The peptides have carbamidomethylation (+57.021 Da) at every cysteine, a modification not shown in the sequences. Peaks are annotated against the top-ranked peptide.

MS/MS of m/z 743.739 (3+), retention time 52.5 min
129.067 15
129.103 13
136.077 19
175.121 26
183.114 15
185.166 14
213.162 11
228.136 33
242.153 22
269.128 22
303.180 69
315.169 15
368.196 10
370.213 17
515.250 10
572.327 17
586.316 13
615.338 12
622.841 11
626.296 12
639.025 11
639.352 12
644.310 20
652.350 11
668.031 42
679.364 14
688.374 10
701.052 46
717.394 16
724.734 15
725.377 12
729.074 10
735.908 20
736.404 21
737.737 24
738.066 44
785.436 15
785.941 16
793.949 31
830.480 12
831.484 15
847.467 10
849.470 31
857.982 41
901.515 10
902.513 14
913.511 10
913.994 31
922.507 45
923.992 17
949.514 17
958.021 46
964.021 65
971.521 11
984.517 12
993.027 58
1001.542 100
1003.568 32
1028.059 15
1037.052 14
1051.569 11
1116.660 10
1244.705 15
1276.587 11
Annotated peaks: 175.12 y1 +R, 303.18 y2 +Q, 793.95 y13++, 857.98 y14++ +Q, 922.51 y15++ +E, 958.02 y16++ +A, 1001.54 y17++ +S, 668.03 y17+++, 701.05 y18+++ +V, 724.73 y19+++ +A, 129.07 b2 +GA, 228.14 b3 +V, 315.17 b4 +S, 515.25 b6 +AE, 964.02 b18++, 1028.06 b19++ +Q, 615.34 y9-NH3++, 679.36 y11-NH3++, 735.91 y12-NH3++, 785.44 y13-NH3++, 849.47 y14-NH3++, 913.99 y15-NH3++, 949.51 y16-NH3++, 993.03 y17-NH3++, 368.20 b5-H2O, 737.74 p-H2O+++, 738.07 p-NH3+++, 185.17 internal VI-CO, 213.16 internal VI, 242.15 internal IAG, 736.40 y12-NH3++ iso1, 785.94 y13-NH3++ iso1
Sequence: GAVSAEQVIAGFNRLRQEQR, probability 0.90
Elemental formula: C94H157N33O30
Calculated mass: 2228.1774 Da
Bonds covered: 9 of 19
Species: Homo sapiens
Observed mass: 2228.195 Da
Stretches of unproven order: V8-E18

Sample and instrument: Source organism: Homo sapiens. Protease: trypsin. Fragmentation used: HCD.